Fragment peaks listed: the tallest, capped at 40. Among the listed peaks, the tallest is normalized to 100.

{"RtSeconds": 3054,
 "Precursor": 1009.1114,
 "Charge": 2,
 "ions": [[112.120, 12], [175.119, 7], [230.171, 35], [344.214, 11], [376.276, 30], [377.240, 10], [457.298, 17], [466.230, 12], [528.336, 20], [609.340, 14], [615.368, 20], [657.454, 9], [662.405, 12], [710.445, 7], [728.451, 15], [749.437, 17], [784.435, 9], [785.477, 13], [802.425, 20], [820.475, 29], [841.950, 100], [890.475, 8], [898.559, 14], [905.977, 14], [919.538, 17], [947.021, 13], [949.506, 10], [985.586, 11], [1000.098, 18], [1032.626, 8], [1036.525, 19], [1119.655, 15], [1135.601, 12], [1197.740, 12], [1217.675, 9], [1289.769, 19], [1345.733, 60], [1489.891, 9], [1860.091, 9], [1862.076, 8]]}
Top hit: (+229.16)-NLASLGLSLVASGGTAK(+229.16) (secure)
Modified residues: a TMT 6/10/11-plex tag on the N-terminus and a TMT 6/10/11-plex tag on K17
Formula: C83[13C]8H159N21[15N]2O27
Share of listed intensity explained: 50%
Source protein: Bifunctional purine biosynthesis protein ATIC (Atic, O35567)
Position in protein: 23-39
Organism: Rattus norvegicus
Order not fixed by the main ion series: G13-A16
Matched peaks: cleaved tag 230.17, b(1) 344.21, y(1) 376.28, b(2) 457.30, b(3) 528.34, b(4) 615.37, y(5) 662.41, b(5)-H2O 710.45, b(5) 728.45, y(6) 749.44, b(6) 785.48, y(7) 820.48, b(7) 898.56, y(8) 919.54, b(8) 985.59, p-H2O++ 1000.10, y(9) 1032.63, y(10) 1119.66, b(10) 1197.74, y(12) 1289.77, y(14) 1489.89
Looks chimeric with: (+229.16)-FASVRLPGC(+57.02)PPGVDPIVSFPVALSC(+57.02)R, charge 3, m/z 1009.88; its peaks: y(1) 175.12, y(7) 802.43, y(9) 1036.53, y(10) 1135.60, b(9) 1217.68, y(12) 1345.73

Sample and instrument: The origin of the sample is Rattus norvegicus. Cleavage enzyme: trypsin. Recorded with HCD fragmentation (instrument: Q Exactive HF).